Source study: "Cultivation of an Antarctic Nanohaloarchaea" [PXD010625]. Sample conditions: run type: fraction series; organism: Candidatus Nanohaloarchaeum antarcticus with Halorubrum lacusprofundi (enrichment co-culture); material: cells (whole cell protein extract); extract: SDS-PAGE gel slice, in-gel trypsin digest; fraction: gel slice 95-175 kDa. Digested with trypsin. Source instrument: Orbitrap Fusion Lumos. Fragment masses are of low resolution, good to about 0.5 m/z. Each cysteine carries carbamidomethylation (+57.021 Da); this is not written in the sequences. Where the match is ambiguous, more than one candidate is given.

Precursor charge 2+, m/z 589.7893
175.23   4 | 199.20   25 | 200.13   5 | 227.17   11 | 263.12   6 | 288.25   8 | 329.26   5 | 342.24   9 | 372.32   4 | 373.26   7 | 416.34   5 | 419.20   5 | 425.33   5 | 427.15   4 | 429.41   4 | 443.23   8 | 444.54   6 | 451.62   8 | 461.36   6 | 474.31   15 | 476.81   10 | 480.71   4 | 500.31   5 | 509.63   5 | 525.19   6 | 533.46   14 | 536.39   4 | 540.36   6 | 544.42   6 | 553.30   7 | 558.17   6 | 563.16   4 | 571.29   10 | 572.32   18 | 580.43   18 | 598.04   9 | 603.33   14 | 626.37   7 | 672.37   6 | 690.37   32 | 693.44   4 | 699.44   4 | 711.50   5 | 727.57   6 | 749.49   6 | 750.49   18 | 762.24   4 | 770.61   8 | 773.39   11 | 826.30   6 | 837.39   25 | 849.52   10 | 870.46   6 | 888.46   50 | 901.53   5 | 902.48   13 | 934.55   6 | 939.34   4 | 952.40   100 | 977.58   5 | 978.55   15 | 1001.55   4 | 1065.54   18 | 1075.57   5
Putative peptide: LLDM[Oxidation]SEGEIR (99%)
Precursor mass error: -0.7 ppm
Backbone bonds with an ion: 9 of 9
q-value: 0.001
Precursor neutral mass: 1177.564 Da
Assigned peaks:
175.23   4 y1 | 199.20   25 a2 | 200.13   5 ? | 227.17   11 b2 | 263.12   6 ? | 288.25   8 y2 | 329.26   5 ? | 342.24   9 b3 | 372.32   4 ? | 373.26   7 ? | 416.34   5 ? | 419.20   5 y7²⁺ | 425.33   5 ? | 427.15   4 ? | 429.41   4 ? | 443.23   8 ? | 444.54   6 ? | 451.62   8 ? | 461.36   6 a4 | 474.31   15 y4 | 476.81   10 y8²⁺ | 480.71   4 ? | 500.31   5 ? | 509.63   5 ? | 525.19   6 ? | 533.46   14 y9²⁺ | 536.39   4 ? | 540.36   6 ? | 544.42   6 ? | 553.30   7 ? | 558.17   6 ? | 563.16   4 ? | 571.29   10 ? | 572.32   18 ? | 580.43   18 ? | 598.04   9 ? | 603.33   14 y5 | 626.37   7 ? | 672.37   6 y6-H2O | 690.37   32 y6 | 693.44   4 ? | 699.44   4 ? | 711.50   5 ? | 727.57   6 ? | 749.49   6 ? | 750.49   18 ? | 762.24   4 b7 | 770.61   8 ? | 773.39   11 ? | 826.30   6 ? | 837.39   25 y7 | 849.52   10 ? | 870.46   6 ? | 888.46   50 ? | 901.53   5 ? | 902.48   13 ? | 934.55   6 ? | 939.34   4 ? | 952.40   100 y8 | 977.58   5 ? | 978.55   15 ? | 1001.55   4 ? | 1065.54   18 y9 | 1075.57   5 ?